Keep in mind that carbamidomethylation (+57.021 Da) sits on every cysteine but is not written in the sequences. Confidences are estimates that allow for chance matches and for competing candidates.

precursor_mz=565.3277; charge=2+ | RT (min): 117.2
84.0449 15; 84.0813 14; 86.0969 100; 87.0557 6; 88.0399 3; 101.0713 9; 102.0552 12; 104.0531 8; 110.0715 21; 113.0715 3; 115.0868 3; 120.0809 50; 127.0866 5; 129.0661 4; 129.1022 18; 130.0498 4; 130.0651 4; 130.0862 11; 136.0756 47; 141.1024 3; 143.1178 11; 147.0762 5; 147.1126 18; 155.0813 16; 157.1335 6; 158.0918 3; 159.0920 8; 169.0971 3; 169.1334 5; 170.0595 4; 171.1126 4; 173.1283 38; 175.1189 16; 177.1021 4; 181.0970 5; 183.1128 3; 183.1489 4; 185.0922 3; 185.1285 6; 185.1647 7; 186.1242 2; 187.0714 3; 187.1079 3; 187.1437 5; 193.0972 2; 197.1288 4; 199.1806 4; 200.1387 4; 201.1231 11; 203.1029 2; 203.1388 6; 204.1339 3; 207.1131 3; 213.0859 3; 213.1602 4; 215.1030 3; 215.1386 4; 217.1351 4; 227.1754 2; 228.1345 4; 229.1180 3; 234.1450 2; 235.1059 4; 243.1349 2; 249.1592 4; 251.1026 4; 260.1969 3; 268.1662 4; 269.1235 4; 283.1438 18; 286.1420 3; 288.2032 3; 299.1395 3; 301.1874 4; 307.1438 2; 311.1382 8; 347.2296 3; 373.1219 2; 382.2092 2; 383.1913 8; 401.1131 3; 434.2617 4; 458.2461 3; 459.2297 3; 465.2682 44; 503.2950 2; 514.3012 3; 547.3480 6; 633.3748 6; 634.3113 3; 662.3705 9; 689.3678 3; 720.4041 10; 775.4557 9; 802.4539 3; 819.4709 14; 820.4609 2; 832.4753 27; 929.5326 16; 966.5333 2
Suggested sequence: SLPGLDLSSLK - 99%
Formula: C50H88N12O17
Calculated mass: 1128.6390 Da
Precursor mass error: +1.6 ppm
Explained intensity: 42%
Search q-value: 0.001
Protein: Complexin-3 (Cplx3, Q8R1B5)
Termini: one end was not made by the enzyme
Residues the ladder does not order: S1-L2
Explained peaks: imm. L/I at 86.10, y9^2 at 465.27, a2 at 173.13, y8 at 832.48, y1 at 147.11, y1-H2O at 129.10, y9 at 929.53, imm. K-NH3 at 84.08, b2 at 201.12, y1-NH3 at 130.09, y6 at 662.37, y7 at 775.46, internal-PGLD at 383.19, y5 at 547.35, y4 at 434.26, internal-LPG at 268.17, y3 at 347.23, imm. D at 88.04, b2-H2O at 183.11, y2 at 260.20, internal-GLD at 286.14

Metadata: The sample material stems from Mus musculus. Experimental condition: genotype: wild type. Protein cleavage by trypsin. Mass spectrometer Q Exactive Plus, fragmentation HCD.